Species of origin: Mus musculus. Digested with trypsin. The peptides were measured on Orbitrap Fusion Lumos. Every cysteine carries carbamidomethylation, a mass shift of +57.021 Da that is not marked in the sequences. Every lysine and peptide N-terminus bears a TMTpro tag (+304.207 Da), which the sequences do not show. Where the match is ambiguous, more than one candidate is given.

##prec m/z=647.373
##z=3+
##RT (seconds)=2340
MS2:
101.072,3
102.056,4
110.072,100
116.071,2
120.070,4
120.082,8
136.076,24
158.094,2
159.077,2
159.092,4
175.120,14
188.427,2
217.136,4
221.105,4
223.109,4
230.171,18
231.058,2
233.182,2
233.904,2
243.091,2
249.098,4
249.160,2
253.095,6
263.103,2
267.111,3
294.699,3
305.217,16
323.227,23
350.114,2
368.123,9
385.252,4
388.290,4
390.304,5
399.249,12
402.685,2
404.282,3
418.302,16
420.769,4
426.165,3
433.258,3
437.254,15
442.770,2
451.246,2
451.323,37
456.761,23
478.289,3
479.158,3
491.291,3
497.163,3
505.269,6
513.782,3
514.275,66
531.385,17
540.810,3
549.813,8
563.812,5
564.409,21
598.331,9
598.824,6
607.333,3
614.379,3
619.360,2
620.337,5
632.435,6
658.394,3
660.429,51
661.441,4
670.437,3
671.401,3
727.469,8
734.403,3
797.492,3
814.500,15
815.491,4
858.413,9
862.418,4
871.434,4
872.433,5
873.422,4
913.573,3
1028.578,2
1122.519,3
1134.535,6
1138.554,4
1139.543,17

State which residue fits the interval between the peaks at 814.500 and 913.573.
Between the peaks lies a gap of 99.073, matching valine (V), for which the residue mass is 99.068.

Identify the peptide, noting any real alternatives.
ILEHDDVSYLK
ID confidence: 99%
Alternative assignments: none

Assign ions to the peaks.
110.072 -> immonium H, 514.275 -> b6++, 660.429 -> b3, 451.323 -> y1, 136.076 -> immonium Y, 456.761 -> b5++, 564.409 -> y2, 531.385 -> b2, 418.302 -> b1, 305.217 -> cleaved tag, 814.500 -> y4, 399.249 -> b4++, 368.123 -> int. HDD, 598.331 -> b8-H2O++, 727.469 -> y3, 632.435 -> a3, 505.269 -> b6-H2O++, 253.095 -> int. HD, 390.304 -> a1, 563.812 -> b7++, 102.056 -> immonium E, 249.098 -> int. EH-H2O, 607.333 -> b8++, 497.163 -> int. EHDD, 267.111 -> int. EH, 913.573 -> y5, 797.492 -> b4

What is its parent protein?
Ganglioside-induced differentiation-associated protein 1-like 1 (Gdap1l1, Q8VE33), residues 221 to 231.

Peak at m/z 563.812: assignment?
m/z 563.812 is labelled b7++, which refers to the first 7 residues (ILEHDDV), charge 2+.

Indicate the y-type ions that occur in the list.
y1, y2, y3, y4 and y5.

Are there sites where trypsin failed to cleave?
There are none.